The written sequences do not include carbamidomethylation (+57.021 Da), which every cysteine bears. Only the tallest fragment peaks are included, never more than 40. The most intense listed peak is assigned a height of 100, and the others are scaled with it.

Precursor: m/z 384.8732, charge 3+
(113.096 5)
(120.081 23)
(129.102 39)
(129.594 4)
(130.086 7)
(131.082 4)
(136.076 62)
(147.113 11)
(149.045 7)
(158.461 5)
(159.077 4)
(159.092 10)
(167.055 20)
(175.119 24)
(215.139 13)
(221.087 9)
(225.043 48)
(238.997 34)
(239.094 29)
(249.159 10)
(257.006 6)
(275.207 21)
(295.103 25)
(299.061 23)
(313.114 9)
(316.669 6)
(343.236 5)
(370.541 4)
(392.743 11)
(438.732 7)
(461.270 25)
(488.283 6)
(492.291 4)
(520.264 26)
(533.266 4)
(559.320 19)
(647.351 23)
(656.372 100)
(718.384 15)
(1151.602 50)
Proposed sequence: IYGTAWADKK
Certainty: 99%
PTMs: none; Calculated monoisotopic mass: 1151.5975 Da; Explained intensity: 34%; Bonds covered: 7 of 9; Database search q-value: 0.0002; Taxon: Escherichia coli; Observed mass: 1151.598 Da
Peaks accounted for:
(113.096 5) unknown
(120.081 23) unknown
(129.102 39) y1-H2O
(129.594 4) y2-NH3++
(130.086 7) y1-NH3
(131.082 4) unknown
(136.076 62) Imm-Y
(147.113 11) y1
(149.045 7) unknown
(158.461 5) unknown
(159.077 4) unknown
(159.092 10) Imm-W
(167.055 20) unknown
(175.119 24) unknown
(215.139 13) unknown
(221.087 9) unknown
(225.043 48) unknown
(238.997 34) unknown
(239.094 29) unknown
(249.159 10) a2
(257.006 6) unknown
(275.207 21) y2
(295.103 25) unknown
(299.061 23) unknown
(313.114 9) unknown
(316.669 6) unknown
(343.236 5) unknown
(370.541 4) unknown
(392.743 11) unknown
(438.732 7) y8++
(461.270 25) y4
(488.283 6) unknown
(492.291 4) unknown
(520.264 26) y9++
(533.266 4) unknown
(559.320 19) unknown
(647.351 23) y5
(656.372 100) unknown
(718.384 15) y6
(1151.602 50) unknown

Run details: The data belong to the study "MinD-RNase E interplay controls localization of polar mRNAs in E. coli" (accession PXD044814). This one is from Escherichia coli. Conditions of this sample: strain: chi1488 (minicell-producing); material: minicells (cell poles); extract: anti-GFP pull-down of MS2-GFP-bound RNA, on-bead tryptic digest. Proteins were digested with trypsin. The instrument in this experiment was Q Exactive Plus. Note that fragments of known charge are reported as if singly charged.